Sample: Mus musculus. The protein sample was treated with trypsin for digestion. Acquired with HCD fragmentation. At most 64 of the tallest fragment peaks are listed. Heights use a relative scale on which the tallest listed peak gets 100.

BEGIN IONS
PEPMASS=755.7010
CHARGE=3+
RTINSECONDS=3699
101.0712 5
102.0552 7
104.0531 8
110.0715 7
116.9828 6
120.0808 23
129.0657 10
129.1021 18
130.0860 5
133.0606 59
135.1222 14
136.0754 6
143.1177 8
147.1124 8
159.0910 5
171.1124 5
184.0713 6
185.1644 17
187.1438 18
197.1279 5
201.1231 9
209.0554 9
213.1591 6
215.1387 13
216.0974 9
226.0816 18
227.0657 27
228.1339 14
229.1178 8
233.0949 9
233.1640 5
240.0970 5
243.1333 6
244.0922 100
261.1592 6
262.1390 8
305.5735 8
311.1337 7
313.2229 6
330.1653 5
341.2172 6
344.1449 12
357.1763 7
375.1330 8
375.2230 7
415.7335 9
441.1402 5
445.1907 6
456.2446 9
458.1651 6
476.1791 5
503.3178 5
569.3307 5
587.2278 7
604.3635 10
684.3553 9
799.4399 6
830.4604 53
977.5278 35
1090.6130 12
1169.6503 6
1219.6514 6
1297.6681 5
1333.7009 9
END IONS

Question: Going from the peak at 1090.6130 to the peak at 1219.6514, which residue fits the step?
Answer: Gap of 129.0384 observed, consistent with residue mass 129.0426 for glutamate (E).

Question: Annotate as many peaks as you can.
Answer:
- 147.1124: y(1)
- 262.1390: y(2)
- 375.2230: y(3)
- 503.3178: y(4)
- 604.3635: y(5)
- 830.4604: y(7)
- 415.7335: y(7)^2
- 977.5278: y(8)
- 1090.6130: y(9)
- 1219.6514: y(10)
- 1333.7009: y(11)
- 244.0922: b(2)
- 375.1330: b(3)
- 476.1791: b(4)
- 129.1021: y(1)-H2O
- 130.0860: y(1)-NH3
- 226.0816: b(2)-H2O
- 227.0657: b(2)-NH3
- 458.1651: b(4)-H2O
- 216.0974: a(2)
- 187.1438: TI-CO internal
- 197.1279: TI-H2O internal
- 201.1231: ID-CO internal
- 215.1387: TI internal
- 228.1339: LN internal
- 229.1178: ID internal
- 233.0949: MT internal
- 233.1640: IF-CO internal
- 243.1333: EI internal
- 261.1592: IF internal
- 330.1653: TID internal
- 344.1449: IDD internal
- 357.1763: LNE internal
- 445.1907: TIDD internal
- 456.2446: PETK internal
- 569.3307: PETKL internal
- 684.3553: PETKLD internal
- 101.0712: Q immonium
- 102.0552: E immonium
- 104.0531: M immonium
- 120.0808: F immonium

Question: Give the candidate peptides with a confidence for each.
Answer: DQMTIDDLNEIFPETKLDK
Match confidence: 0.99

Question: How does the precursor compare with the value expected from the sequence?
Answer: The error is -3.1 ppm, given a calculated m/z of 755.7034.